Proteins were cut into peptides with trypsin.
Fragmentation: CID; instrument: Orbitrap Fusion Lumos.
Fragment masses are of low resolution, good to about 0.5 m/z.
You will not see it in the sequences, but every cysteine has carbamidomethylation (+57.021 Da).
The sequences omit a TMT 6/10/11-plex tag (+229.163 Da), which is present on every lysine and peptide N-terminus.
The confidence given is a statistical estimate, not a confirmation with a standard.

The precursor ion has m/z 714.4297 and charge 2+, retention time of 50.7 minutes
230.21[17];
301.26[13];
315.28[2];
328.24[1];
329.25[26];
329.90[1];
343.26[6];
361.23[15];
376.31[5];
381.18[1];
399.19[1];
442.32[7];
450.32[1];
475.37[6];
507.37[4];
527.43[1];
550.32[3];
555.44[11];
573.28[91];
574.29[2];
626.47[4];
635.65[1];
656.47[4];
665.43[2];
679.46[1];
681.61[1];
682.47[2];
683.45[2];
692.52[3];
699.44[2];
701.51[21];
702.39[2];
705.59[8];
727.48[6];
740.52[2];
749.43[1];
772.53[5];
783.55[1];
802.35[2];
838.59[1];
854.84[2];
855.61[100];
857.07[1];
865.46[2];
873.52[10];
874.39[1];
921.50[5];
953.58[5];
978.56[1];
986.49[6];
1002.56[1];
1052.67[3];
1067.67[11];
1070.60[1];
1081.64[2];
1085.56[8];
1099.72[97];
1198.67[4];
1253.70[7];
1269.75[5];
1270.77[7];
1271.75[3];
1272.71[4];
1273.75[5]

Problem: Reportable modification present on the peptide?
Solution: No modifications to list.

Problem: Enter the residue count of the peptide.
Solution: Its length is 9 residues.

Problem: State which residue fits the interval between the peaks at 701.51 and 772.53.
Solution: The match is alanine (A): gap 71.02, residue mass 71.04.

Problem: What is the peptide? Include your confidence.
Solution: VPETAPEVK
Assignment confidence: firm

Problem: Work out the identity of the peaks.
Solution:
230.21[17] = unknown;
301.26[13] = a1;
315.28[2] = unknown;
328.24[1] = unknown;
329.25[26] = b1;
329.90[1] = unknown;
343.26[6] = unknown;
361.23[15] = unknown;
376.31[5] = y1;
381.18[1] = unknown;
399.19[1] = unknown;
442.32[7] = unknown;
450.32[1] = unknown;
475.37[6] = y2;
507.37[4] = unknown;
527.43[1] = unknown;
550.32[3] = y8++;
555.44[11] = b3;
573.28[91] = unknown;
574.29[2] = unknown;
626.47[4] = unknown;
635.65[1] = unknown;
656.47[4] = b4;
665.43[2] = unknown;
679.46[1] = unknown;
681.61[1] = unknown;
682.47[2] = unknown;
683.45[2] = unknown;
692.52[3] = unknown;
699.44[2] = unknown;
701.51[21] = y4;
702.39[2] = y4 13C;
705.59[8] = parent-H2O++;
727.48[6] = b5;
740.52[2] = unknown;
749.43[1] = unknown;
772.53[5] = y5;
783.55[1] = unknown;
802.35[2] = unknown;
838.59[1] = unknown;
854.84[2] = unknown;
855.61[100] = y6-H2O;
857.07[1] = unknown;
865.46[2] = unknown;
873.52[10] = y6;
874.39[1] = y6 13C;
921.50[5] = unknown;
953.58[5] = b7;
978.56[1] = unknown;
986.49[6] = unknown;
1002.56[1] = unknown;
1052.67[3] = b8;
1067.67[11] = unknown;
1070.60[1] = unknown;
1081.64[2] = unknown;
1085.56[8] = unknown;
1099.72[97] = y8;
1198.67[4] = unknown;
1253.70[7] = unknown;
1269.75[5] = unknown;
1270.77[7] = unknown;
1271.75[3] = unknown;
1272.71[4] = unknown;
1273.75[5] = unknown

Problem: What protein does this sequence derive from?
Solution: E3 ubiquitin-protein ligase UBR3 (UBR3, Q6ZT12), residues 1004 to 1012.

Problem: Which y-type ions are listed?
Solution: y1, y2, y4, y5, y6 and y8.

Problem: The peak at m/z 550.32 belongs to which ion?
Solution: The signal at m/z 550.32 is annotated y8++: the last 8 residues (PETAPEVK), charge 2+.

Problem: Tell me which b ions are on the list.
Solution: b1, b3, b4, b5, b7 and b8.